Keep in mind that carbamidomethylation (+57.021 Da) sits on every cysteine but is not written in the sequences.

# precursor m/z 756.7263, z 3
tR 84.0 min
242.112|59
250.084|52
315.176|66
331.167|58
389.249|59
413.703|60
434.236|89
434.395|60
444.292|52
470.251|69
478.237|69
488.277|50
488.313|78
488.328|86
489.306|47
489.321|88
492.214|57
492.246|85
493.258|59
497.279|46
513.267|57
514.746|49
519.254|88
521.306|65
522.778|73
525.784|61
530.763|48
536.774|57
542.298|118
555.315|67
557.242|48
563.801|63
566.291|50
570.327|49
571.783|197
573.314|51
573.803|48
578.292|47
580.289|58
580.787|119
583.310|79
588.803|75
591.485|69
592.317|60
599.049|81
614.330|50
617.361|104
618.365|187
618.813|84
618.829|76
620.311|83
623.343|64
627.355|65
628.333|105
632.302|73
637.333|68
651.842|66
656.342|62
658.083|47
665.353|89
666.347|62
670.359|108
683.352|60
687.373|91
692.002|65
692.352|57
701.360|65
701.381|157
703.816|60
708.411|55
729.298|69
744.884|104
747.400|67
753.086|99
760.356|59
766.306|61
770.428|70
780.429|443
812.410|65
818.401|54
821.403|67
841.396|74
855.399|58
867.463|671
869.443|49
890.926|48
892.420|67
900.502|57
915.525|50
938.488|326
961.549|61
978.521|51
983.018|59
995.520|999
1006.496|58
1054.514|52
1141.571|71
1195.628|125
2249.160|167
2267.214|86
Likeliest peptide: VKVGDAAQMTASLGASYEVLTR picked at isotope +1 (confidence 0.70); alternatively VKVGDAAQ[+0.9840]MTASLGASYEVLTR (confidence 0.15)
Observed mass: 2267.157 Da (M+1 peak)
Labelled peaks (first sequence):
389.249	y3
488.313	y4
617.361	y5
780.429	y6
867.463	y7
434.236	y7²⁺
938.488	y8
995.520	y9
1195.628	y11
570.327	b6
536.774	b11²⁺
580.289	b12²⁺
665.353	b14²⁺
623.343	b7-H2O
492.246	b10-H2O²⁺
1054.514	b11-H2O
1141.571	b12-H2O
571.783	b12-NH3²⁺
628.333	b13-NH3²⁺
656.342	b14-H2O²⁺
692.352	b15-NH3²⁺
580.787	b12²⁺ iso1
618.365	y5 iso1

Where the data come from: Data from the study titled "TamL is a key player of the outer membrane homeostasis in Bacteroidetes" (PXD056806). Sample from Flavobacterium johnsoniae. The digesting enzyme was trypsin. The instrument in this experiment was timsTOF Pro.